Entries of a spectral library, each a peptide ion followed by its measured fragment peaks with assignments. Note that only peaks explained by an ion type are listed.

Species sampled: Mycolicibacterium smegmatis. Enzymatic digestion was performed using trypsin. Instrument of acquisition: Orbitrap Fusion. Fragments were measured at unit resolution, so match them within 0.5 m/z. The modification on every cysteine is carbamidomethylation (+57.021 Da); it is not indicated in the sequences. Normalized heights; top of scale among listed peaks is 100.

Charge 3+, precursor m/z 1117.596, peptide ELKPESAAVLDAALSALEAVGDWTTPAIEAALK
129.1: 100 <y1-H2O>
812.5: 86 <y8>
648.6: 64 <b13(2+)>
813.6: 57 <y8 isotope>
531.3: 55 <y5>
1372.7: 52 <y13>
1014.7: 49 <y10>
1373.7: 47 <y13 isotope>
402.3: 46 <y4>
913.4: 46 <y9>
371.2: 43 <b3>
925.5: 37 <b9>
914.4: 34 <y9 isotope>
644.4: 31 <y6>
331.3: 29 <y3>
159.0: 29 <Imm-W>
1295.8: 29 <b13>
667.4: 28 <b6-NH3>
666.4: 28 <b6-H2O>
147.1: 27 <y1>
826.5: 26 <b8>
1200.7: 26 <y11>
577.5: 25 <b11(2+)>
Confidence: 99%